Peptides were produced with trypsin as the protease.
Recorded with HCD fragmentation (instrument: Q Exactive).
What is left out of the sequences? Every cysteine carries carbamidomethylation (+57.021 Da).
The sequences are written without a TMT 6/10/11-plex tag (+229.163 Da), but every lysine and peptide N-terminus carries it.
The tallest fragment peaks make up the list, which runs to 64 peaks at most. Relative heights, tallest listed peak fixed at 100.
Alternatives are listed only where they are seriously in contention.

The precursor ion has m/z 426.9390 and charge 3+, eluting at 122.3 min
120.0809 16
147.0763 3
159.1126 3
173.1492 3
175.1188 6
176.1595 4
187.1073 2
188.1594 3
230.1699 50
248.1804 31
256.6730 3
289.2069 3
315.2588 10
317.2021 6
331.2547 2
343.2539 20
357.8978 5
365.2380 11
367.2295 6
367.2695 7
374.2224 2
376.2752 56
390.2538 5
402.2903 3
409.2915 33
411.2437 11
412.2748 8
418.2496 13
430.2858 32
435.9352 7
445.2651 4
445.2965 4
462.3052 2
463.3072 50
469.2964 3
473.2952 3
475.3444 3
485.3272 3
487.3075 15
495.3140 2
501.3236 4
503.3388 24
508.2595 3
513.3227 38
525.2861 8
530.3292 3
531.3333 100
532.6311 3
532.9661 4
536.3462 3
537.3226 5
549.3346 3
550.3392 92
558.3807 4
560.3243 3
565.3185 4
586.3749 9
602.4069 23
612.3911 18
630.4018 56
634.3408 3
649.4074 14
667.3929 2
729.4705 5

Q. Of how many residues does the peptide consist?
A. The peptide is 8 residues long.

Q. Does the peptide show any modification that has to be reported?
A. Modifications to report: none.

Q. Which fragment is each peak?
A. 376.28 (y1 +K); 463.31 (y2 +S); 550.34 (y3 +S); 649.41 (y4 +V); 343.25 (b1 +I); 430.29 (b2 +S); 531.33 (b3 +T); 630.40 (b4 +V); 729.47 (b5 +V); 445.30 (y2-H2O); 412.27 (b2-H2O); 513.32 (b3-H2O); 612.39 (b4-H2O); 315.26 (a1); 402.29 (a2); 503.34 (a3); 602.41 (a4); 159.11 (int(VS-CO)); 187.11 (int(VS)); 230.17 (intact tag)

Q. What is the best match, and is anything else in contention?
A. ISTVVSSK, near certain, 99%

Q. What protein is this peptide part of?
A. Signal recognition particle 14 kDa protein (SRP14, P37108), residues 67 to 74.

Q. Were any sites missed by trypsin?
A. Missed sites: 0.

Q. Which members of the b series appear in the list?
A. b1, b2, b3, b4 and b5.

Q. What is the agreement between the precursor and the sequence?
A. Error in ppm: -0.7 (calculated m/z 426.9393).